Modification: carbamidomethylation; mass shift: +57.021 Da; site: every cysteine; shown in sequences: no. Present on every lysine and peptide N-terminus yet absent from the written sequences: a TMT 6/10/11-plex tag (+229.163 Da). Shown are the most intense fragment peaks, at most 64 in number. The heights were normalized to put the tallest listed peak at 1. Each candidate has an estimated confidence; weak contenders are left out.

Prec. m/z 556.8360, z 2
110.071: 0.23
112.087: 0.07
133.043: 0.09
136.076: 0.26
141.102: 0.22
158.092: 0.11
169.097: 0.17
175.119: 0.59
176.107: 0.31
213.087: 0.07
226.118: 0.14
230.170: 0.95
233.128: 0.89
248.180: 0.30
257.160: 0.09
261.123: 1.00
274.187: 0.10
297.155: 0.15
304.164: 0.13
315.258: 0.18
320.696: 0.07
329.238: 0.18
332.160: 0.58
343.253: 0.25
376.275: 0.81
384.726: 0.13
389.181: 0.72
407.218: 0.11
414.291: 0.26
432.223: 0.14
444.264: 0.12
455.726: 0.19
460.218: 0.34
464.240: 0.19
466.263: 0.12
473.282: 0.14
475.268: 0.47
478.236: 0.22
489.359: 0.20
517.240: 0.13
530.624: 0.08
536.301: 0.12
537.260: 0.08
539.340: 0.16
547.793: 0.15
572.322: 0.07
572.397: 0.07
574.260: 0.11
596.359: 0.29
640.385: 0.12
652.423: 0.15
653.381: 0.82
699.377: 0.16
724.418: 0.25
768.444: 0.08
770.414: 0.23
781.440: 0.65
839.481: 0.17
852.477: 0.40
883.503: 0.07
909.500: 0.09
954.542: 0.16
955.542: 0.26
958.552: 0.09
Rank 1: IAPEQAVR
Chance of being right: 99%
Formula: C46[13C]4H86N13[15N]O14
Theoretical neutral mass: 1111.6552 Da
Mass error: +2.0 ppm
Share of listed intensity explained: 22%
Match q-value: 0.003
Precursor neutral mass: 1111.657 Da
Cleavage: one end was not made by the enzyme
Order not fixed by the main ion series: P3-E4
Peaks accounted for:
110.071: 0.23 n/a
112.087: 0.07 Imm-R-NH3
133.043: 0.09 n/a
136.076: 0.26 n/a
141.102: 0.22 n/a
158.092: 0.11 y1-NH3
169.097: 0.17 n/a
175.119: 0.59 y1
176.107: 0.31 n/a
213.087: 0.07 n/a
226.118: 0.14 n/a
230.170: 0.95 tag ion
233.128: 0.89 n/a
248.180: 0.30 n/a
257.160: 0.09 y2-NH3
261.123: 1.00 n/a
274.187: 0.10 y2
297.155: 0.15 n/a
304.164: 0.13 n/a
315.258: 0.18 a1
320.696: 0.07 n/a
329.238: 0.18 n/a
332.160: 0.58 n/a
343.253: 0.25 b1
376.275: 0.81 n/a
384.726: 0.13 n/a
389.181: 0.72 n/a
407.218: 0.11 n/a
414.291: 0.26 b2
432.223: 0.14 n/a
444.264: 0.12 n/a
455.726: 0.19 n/a
460.218: 0.34 n/a
464.240: 0.19 n/a
466.263: 0.12 n/a
473.282: 0.14 y4
475.268: 0.47 n/a
478.236: 0.22 n/a
489.359: 0.20 n/a
517.240: 0.13 n/a
530.624: 0.08 n/a
536.301: 0.12 n/a
537.260: 0.08 n/a
539.340: 0.16 n/a
547.793: 0.15 n/a
572.322: 0.07 n/a
572.397: 0.07 n/a
574.260: 0.11 n/a
596.359: 0.29 n/a
640.385: 0.12 b4
652.423: 0.15 n/a
653.381: 0.82 n/a
699.377: 0.16 y6
724.418: 0.25 n/a
768.444: 0.08 b5
770.414: 0.23 y7
781.440: 0.65 n/a
839.481: 0.17 b6
852.477: 0.40 n/a
883.503: 0.07 n/a
909.500: 0.09 n/a
954.542: 0.16 n/a
955.542: 0.26 n/a
958.552: 0.09 n/a

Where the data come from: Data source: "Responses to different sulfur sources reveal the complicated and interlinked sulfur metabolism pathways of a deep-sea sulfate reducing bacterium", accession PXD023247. Sample species: Oceanidesulfovibrio marinus. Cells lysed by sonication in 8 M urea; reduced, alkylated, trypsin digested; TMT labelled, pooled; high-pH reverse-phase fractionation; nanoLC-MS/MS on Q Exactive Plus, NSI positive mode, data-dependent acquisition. Sample conditions: run type: fraction series; strain: CS1; material: cells. The protein sample was treated with trypsin for digestion. The instrument was Q Exactive Plus, and the fragmentation method was HCD.